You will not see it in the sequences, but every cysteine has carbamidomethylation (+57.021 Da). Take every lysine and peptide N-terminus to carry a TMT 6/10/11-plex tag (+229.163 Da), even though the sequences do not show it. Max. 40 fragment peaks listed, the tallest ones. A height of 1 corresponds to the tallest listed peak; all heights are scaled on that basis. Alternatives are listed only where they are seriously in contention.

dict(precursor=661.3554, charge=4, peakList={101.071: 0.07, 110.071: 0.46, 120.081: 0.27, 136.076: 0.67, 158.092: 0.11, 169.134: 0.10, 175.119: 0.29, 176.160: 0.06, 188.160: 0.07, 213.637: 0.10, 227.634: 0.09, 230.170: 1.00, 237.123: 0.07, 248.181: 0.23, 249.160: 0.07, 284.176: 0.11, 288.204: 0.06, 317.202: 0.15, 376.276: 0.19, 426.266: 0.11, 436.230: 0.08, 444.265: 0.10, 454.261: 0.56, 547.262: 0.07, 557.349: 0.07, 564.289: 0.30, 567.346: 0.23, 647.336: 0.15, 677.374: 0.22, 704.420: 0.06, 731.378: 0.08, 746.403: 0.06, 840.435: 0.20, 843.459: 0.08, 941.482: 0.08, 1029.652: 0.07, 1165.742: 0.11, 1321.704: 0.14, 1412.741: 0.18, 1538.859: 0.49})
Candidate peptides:
- SHLLQKEEDYTYIQNFR	near certain, 99%
Modifications: only the fixed ones
Molecular formula: C114[13C]8H186N28[15N]2O35
Precursor error: +0.7 ppm
Intensity explained: 77%
Bonds covered: 11 of 16
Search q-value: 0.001
Labelled peaks:
m/z 175.119: y1
m/z 436.230: y3
m/z 564.289: y4
m/z 677.374: y5
m/z 840.435: y6
m/z 941.482: y7
m/z 317.202: b1
m/z 454.261: b2
m/z 227.634: b2++
m/z 567.346: b3
m/z 284.176: b3++
m/z 1165.742: b6
m/z 1538.859: b9
m/z 158.092: y1-NH3
m/z 547.262: y4-NH3
m/z 426.266: a2
m/z 1321.704: p++
m/z 731.378: KEED internal
m/z 101.071: immonium Q
m/z 110.071: immonium H
m/z 120.081: immonium F
m/z 136.076: immonium Y
m/z 230.170: cleaved tag

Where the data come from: Taxon: Homo sapiens. Sample conditions: material: esophageal biopsy; multiplexed: Barrett's esophagus, paired adjacent normal and non-Barrett's control biopsies. Digestion protease: trypsin. The peptides were measured on Q Exactive HF-X. Note that fragments of known charge are reported as if singly charged.